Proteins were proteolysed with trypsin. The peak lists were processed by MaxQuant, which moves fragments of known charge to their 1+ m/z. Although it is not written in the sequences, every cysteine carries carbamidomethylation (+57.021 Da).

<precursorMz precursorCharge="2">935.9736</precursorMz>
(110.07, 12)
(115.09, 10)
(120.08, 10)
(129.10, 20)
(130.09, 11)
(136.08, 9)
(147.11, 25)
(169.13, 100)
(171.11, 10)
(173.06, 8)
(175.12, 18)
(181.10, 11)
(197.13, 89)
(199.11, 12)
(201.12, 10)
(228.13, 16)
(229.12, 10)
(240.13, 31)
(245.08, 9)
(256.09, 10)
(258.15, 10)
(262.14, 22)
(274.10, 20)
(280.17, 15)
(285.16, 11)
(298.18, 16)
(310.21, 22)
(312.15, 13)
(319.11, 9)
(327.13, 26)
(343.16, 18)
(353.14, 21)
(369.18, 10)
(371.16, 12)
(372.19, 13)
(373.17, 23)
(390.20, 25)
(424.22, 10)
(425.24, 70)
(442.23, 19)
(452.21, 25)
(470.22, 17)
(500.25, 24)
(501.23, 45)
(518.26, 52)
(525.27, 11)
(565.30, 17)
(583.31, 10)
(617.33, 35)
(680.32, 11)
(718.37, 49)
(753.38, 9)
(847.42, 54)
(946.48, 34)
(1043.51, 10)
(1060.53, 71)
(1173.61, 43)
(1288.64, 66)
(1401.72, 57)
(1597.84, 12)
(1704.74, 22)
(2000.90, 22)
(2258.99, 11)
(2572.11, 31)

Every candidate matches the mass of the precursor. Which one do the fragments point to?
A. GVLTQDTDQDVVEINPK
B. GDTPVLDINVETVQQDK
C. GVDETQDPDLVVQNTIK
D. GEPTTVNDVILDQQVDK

It's B: GDTPVLDINVETVQQDK. Count of matched b and y ions: 1 for A, 18 for B, 1 for C and 3 for D.

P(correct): 99%
What each peak is: internal PV-CO (169.13); internal PV (197.13); y9 (1060.53); internal PVLD (425.24); y11 (1288.64); y12 (1401.72); y7 (847.42); y4 (518.26); y6 (718.37); y4-NH3 (501.23); y10 (1173.61); y5 (617.33); y8 (946.48); y1 (147.11); y3 (390.20); b5-H2O (452.21); y4-H2O (500.25); y3-NH3 (373.17); internal PVL (310.21); y2 (262.14); b4-H2O (353.14); b3 (274.10); y1-H2O (129.10); a5 (442.23); a4 (343.16); b5 (470.22); b6-H2O (565.30); internal TPV (298.18); internal IN (228.13); internal TPV-H2O (280.17); y3-H2O (372.19); internal TP (199.11); y14 (1597.84); b4 (371.16); b7-H2O (680.32); internal TP-H2O (181.10); y1-NH3 (130.09); internal TP-CO (171.11); y9-NH3 (1043.51); internal TV (201.12); internal LD (229.12); b6 (583.31); b3-H2O (256.09); b2 (173.06)